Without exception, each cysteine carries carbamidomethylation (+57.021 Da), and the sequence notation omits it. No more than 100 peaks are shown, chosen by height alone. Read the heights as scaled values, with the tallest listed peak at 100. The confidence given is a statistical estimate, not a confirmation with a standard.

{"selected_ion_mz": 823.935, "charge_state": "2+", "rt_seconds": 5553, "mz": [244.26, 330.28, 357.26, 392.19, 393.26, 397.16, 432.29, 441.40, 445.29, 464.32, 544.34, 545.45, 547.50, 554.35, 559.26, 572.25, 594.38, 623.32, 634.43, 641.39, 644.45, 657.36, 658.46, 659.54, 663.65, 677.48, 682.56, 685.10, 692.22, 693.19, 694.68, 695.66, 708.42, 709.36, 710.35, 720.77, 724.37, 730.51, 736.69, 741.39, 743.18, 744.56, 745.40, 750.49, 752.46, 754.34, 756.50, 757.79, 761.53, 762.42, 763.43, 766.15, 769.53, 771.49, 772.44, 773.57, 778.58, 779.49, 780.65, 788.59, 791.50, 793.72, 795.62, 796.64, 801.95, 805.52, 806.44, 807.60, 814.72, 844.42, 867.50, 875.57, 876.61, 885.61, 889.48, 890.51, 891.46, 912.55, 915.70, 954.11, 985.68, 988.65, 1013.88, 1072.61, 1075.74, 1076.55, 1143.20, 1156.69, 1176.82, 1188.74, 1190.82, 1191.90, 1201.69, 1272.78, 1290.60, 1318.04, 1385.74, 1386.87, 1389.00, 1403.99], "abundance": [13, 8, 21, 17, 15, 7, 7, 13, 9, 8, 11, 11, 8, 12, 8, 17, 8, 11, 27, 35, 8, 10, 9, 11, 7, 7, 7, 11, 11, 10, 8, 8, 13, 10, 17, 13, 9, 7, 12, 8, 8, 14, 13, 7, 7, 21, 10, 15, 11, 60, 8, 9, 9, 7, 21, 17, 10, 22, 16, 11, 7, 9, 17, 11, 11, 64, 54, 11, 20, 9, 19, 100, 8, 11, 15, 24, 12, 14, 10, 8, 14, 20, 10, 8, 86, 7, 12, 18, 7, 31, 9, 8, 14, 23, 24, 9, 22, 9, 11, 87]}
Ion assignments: 244.26 y(2), 357.26 y(3), 634.43 y(5), 762.42 y(6), 875.57 y(7), 988.65 y(8), 1075.74 y(9), 1188.74 y(10), 1389.00 y(12), 330.28 b(3), 572.25 b(5), 772.44 b(7), 885.61 b(8), 1290.60 b(11), 1403.99 b(12), 750.49 y(13)-H2O++, 554.35 b(5)-H2O, 641.39 b(6)-H2O, 754.34 b(7)-H2O, 867.50 b(8)-H2O, 1385.74 b(12)-H2O, 544.34 a(5), 659.54 b(6) or y(11)++, 763.43 y(6) 13C, 876.61 y(7) 13C, 1076.55 y(9) 13C, 1386.87 b(12)-H2O 13C
ID: EEAEISILQNYLPK - high
Modifications: none
Intensity explained: 43%
Bond coverage: 10 of 13
From protein: GatB/Yqey domain protein (MXAN_5202, Q1D1W8)
Residues: 104-117
Precursor neutral mass: 1645.855 Da
Residues the ladder does not order: N10-Y11, P13-K14

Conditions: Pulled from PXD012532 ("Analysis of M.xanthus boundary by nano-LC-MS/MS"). Taxonomy: Myxococcus xanthus DK 1622. The sample: strain: DK1622; material: colony cells from interaction zone; medium: CTT agar (1.5%); pairing: wild type with wild type (non-boundary); genotype: wild type. The digest was prepared with trypsin. Precursors were fragmented using CID; instrument: LTQ Orbitrap Velos. The fragment scans are low resolution (about ±0.5 m/z).